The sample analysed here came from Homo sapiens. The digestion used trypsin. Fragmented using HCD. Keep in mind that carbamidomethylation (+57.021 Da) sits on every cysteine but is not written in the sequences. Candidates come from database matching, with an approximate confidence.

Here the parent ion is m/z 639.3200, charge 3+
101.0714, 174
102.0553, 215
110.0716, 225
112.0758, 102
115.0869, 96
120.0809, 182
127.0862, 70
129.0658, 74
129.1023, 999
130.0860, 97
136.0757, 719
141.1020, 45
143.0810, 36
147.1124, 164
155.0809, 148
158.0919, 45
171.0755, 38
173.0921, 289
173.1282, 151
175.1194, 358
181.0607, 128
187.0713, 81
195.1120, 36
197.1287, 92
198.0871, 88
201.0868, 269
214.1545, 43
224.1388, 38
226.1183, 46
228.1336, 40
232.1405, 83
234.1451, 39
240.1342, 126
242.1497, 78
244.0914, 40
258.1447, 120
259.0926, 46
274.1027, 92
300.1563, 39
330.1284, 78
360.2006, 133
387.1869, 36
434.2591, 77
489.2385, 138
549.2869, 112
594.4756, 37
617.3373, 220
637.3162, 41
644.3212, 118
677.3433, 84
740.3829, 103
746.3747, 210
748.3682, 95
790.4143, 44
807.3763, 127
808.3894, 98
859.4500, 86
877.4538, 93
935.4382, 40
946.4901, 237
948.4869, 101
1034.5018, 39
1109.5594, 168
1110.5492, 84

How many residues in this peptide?
It has 16 residues.

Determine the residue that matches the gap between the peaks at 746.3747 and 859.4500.
That is a gap of 113.0753, so it matches leucine or isoleucine (L/I) (residue mass 113.0841).

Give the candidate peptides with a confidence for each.
KESGELYYSIEKEGQR (prob. 0.99)

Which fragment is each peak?
101.07 = imm(Q) | 102.06 = imm(E) | 136.08 = imm(Y) | 158.09 = y1-NH3 | 173.09 = b3 2+ | 175.12 = y1 | 240.13 = b2-H2O | 258.14 = b2 | 274.10 = ESG internal | 300.16 = GEL internal | 360.20 = y3 | 387.19 = EKE internal | 489.24 = y4 | 617.34 = y5 | 644.32 = b6 | 746.37 = y6 | 807.38 = b7 | 859.45 = y7 | 946.49 = y8 | 1109.56 = y9